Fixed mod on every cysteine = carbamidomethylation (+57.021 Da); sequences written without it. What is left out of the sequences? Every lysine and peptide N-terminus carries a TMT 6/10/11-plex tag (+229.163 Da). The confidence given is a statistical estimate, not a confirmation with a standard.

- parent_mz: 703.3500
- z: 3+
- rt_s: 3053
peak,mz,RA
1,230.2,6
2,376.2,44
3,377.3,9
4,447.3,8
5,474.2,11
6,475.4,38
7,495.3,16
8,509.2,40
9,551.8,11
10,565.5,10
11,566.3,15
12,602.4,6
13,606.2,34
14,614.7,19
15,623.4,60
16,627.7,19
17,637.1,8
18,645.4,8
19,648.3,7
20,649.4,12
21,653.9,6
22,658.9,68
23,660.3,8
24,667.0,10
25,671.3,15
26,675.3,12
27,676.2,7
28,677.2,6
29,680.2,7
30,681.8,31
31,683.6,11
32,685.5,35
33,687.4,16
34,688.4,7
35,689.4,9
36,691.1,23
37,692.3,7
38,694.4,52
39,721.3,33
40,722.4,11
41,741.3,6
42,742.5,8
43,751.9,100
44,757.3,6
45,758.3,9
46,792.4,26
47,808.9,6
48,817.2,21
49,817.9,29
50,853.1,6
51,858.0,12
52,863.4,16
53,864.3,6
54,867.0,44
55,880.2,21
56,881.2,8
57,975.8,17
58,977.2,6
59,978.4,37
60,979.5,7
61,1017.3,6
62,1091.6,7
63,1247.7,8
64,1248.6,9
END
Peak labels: y(1) = 376.2; y(2) = 475.4; y(3) = 606.2; y(4) = 721.3; y(5) = 792.4; y(6) = 863.4; y(7) = 978.4; y(8) = 1091.6; b(2) = 474.2; b(3) = 602.4; b(5) = 880.2; b(6) = 1017.3; b(6)++ = 509.2; b(7)++ = 565.5; b(8)++ = 623.4; b(9)++ = 658.9; b(10)++ = 694.4; b(11)++ = 751.9; b(12)++ = 817.2; b(13)++ = 867.0; b(13)-H2O++ = 858.0; y(1) isotope = 377.3; y(4) isotope = 722.4; y(6) isotope = 864.3; b(5) isotope = 881.2; y(7) isotope = 979.5
Candidate peptides:
1. EDQYDHLDAADMVK (prob. 99%)
Mods: only the fixed ones
Calculated monoisotopic mass: 2107.0298 Da
Precursor error: -0.8 ppm
Backbone bonds with an ion: 11 of 13
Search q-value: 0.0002
Residues whose order the peaks leave open: E1-D2, Y4-D5

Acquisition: Sample from Sus scrofa domesticus. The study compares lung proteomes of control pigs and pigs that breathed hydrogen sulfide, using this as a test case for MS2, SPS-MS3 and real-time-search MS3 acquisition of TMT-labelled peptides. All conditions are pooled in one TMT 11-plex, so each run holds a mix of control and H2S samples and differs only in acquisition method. Sample conditions: material: lung tissue; tmt mix: control and hydrogen sulfide inhalation lung samples; fraction: fraction 4. Protease used: trypsin. Instrument and fragmentation method: Orbitrap Fusion Lumos, CID. The fragment scans are low resolution (about ±0.5 m/z).